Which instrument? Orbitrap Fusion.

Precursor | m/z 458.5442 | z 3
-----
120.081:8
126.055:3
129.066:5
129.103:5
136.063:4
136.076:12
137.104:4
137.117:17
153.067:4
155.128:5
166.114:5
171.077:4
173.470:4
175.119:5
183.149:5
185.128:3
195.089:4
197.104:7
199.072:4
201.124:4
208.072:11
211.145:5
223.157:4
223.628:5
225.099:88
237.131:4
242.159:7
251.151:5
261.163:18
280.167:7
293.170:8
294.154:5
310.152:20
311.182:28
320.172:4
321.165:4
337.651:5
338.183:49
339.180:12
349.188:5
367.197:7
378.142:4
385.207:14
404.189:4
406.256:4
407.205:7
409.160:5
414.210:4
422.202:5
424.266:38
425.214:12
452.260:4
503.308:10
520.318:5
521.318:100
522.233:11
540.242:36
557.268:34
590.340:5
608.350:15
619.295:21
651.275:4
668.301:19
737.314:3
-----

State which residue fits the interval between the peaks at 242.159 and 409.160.
Here the gap is 167.001, a match for serine (S) with phosphorylation with its residue mass of 166.998.

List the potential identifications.
SHISDQSPLS[+79.9663]SK[+8.0142]
Match confidence: fairly confident
Alternatives: SHISDQSPLSS[+79.9663]K[+8.0142] (doubtful)

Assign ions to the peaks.
ion	m/z
y1	155.128
y2	242.159
y3	409.160
y5	619.295
y5²⁺	310.152
b2	225.099
b3	338.183
b4	425.214
b5	540.242
b6	668.301
y1-H2O	137.117
y3-H3PO4	311.182
y4-H3PO4	424.266
y5-H3PO4	521.318
y5-H3PO4²⁺	261.163
y6-H3PO4	608.350
b3-H2O	320.172
b4-H2O	407.205
b6-NH3	651.275
a2	197.104
internal-PL-CO	183.149
internal-IS	201.124
internal-PL	211.145
internal-HI-CO	223.157
internal-HI	251.151
internal-PLS[+79.9663]	378.142
b3 M+1	339.180

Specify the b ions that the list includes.
b2, b3, b4, b5 and b6.

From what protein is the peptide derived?
Lamina-associated polypeptide 2, isoform alpha (TMPO, P42166), residues 345 to 356.